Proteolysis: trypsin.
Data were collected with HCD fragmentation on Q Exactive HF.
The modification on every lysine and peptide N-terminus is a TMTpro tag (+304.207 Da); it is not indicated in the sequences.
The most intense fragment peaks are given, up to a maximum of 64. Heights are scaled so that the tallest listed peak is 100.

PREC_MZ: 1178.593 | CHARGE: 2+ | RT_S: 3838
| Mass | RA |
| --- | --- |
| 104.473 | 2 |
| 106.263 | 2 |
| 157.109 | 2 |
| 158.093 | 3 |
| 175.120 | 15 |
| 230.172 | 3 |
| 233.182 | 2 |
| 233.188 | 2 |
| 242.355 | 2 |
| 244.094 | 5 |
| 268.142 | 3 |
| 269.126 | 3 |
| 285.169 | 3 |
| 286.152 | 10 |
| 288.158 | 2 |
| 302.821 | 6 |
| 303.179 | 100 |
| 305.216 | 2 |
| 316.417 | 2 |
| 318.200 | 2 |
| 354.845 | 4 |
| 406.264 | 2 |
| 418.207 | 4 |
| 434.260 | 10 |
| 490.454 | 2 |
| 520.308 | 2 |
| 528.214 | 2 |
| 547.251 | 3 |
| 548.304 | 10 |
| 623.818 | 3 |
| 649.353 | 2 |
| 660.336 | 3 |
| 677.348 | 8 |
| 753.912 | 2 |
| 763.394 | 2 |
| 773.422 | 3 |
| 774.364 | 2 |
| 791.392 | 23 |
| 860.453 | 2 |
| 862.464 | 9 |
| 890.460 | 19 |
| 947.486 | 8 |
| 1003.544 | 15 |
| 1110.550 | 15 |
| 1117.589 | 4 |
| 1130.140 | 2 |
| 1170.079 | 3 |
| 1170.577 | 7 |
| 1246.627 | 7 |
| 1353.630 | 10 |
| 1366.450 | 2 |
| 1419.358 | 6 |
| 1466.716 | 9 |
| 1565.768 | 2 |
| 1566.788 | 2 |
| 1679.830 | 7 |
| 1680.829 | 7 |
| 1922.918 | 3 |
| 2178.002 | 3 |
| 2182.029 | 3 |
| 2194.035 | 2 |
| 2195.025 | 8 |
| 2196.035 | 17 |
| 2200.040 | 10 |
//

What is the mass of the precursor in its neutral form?
2355.171 Da, where the mass equals 2 times (m/z − 1.00728).

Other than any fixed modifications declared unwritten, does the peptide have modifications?
No, nothing to report.

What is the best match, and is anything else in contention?
ENENVINEYSSILEDQR, 99%

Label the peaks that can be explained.
157.109 y1-H2O; 158.093 y1-NH3; 175.120 y1; 244.094 internal NE; 285.169 y2-H2O; 286.152 y2-NH3; 288.158 internal SSI; 303.179 y2; 305.216 cleaved tag; 406.264 a1; 418.207 y3; 434.260 b1; 520.308 a2; 547.251 y4; 548.304 b2; 649.353 a3; 660.336 y5; 677.348 b3; 763.394 a4; 773.422 y6; 774.364 b4-NH3; 791.392 b4; 860.453 y7; 862.464 a5; 890.460 b5; 947.486 y8; 1003.544 b6; 1110.550 y9; 1117.589 b7; 1170.079 parent-NH3++; 1170.577 parent-NH3++ isotope; 1246.627 b8; 1353.630 y11; 1466.716 y12; 1679.830 y14; 1680.829 y14 isotope; 1922.918 y16

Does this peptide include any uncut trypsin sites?
Count: 0.